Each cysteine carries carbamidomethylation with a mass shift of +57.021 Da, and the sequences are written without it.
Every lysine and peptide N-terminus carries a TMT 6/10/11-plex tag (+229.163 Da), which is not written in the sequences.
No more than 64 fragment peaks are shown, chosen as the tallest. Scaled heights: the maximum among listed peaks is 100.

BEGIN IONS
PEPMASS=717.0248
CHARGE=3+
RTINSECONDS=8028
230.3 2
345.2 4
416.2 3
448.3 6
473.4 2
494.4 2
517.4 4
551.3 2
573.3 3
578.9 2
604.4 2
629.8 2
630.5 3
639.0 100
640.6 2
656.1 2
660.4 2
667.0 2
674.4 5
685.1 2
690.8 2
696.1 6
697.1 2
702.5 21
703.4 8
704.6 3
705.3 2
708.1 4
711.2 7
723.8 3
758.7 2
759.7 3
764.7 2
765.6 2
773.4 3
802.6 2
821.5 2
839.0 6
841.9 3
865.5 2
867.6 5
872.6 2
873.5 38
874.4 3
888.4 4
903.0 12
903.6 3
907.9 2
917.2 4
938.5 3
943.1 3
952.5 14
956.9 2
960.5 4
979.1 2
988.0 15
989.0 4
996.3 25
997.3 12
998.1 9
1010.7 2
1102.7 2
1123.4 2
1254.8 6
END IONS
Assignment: none found
Observed mass: 2148.053 Da

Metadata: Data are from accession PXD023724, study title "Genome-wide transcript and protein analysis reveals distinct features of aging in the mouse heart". The sample originates from Mus musculus. Conditions of this sample: strain: Diversity Outbred; material: heart; mixed in run: 10 mice of ages 6, 12 and 18 months, both sexes. The digestion used trypsin. The mass spectrometer used was Orbitrap Fusion, with CID as the fragmentation method. Fragment tolerance: 0.5 m/z.